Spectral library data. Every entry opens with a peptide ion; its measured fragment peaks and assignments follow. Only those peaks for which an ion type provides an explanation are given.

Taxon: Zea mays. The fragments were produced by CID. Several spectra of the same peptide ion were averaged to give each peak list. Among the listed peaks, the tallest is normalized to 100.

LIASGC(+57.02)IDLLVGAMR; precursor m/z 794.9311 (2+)
(199.177, 53) = a2
(227.170, 37) = b2
(298.206, 44) = b3
(306.156, 39) = y2
(434.213, 70) = y4
(533.276, 92) = y5
(593.802, 10) = y11-H2O++
(602.294, 12) = b6
(646.363, 46) = y6
(681.833, 30) = y13++
(687.376, 19) = a7
(715.373, 15) = b7
(759.444, 51) = y7
(785.923, 13) = parent-H2O++
(874.472, 100) = y8
(987.559, 61) = y9
(1147.579, 14) = y10
(1148.564, 13) = y10 13C
(1204.605, 72) = y11
(1291.638, 65) = y12
(1362.670, 51) = y13
Estimated confidence: 0.99